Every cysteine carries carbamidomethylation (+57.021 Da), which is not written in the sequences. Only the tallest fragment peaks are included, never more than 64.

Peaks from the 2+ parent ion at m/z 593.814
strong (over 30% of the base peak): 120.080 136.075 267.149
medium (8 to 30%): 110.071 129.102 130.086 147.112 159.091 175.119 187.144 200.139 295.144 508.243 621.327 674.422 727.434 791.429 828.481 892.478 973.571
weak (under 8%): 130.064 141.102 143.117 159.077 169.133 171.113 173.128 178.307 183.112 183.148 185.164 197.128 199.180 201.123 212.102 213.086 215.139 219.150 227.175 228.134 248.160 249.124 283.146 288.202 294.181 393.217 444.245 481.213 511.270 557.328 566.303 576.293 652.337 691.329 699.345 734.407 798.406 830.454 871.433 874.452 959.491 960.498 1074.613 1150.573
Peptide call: FFTGILDM[Oxidation]VK
Confidence in the match: 0.99
Mods: oxidation on M8
Formula: C56H87N11O15S
Calculated mass: 1185.6104 Da
Backbone bonds with an ion: 7 of 9
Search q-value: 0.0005
Residues whose order the peaks leave open: M8-V9
Ion assignments: 120.080 -> immonium F, 267.149 -> a2, 129.102 -> y1-H2O, 828.481 -> y8-CH4SO, 892.478 -> y8, 147.112 -> y1, 621.327 -> y5, 791.429 -> y7, 295.144 -> b2, 130.086 -> y1-NH3, 727.434 -> y7-CH4SO, 508.243 -> y4, 557.328 -> y5-CH4SO, 199.180 -> int IL-CO, 734.407 -> y6, 393.217 -> y3, 511.270 -> y9-H2O²⁺, 143.117 -> int GI-CO, 444.245 -> y4-CH4SO, 566.303 -> b5, 249.124 -> int FT, 171.113 -> int GI, 159.077 -> int TG, 227.175 -> int IL

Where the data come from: The sample: organism: Meandrina meandrites; material: coral nubbin (tissue with skeleton). The protein sample was treated with trypsin for digestion. Tandem mass spectra were obtained on Orbitrap Fusion Lumos.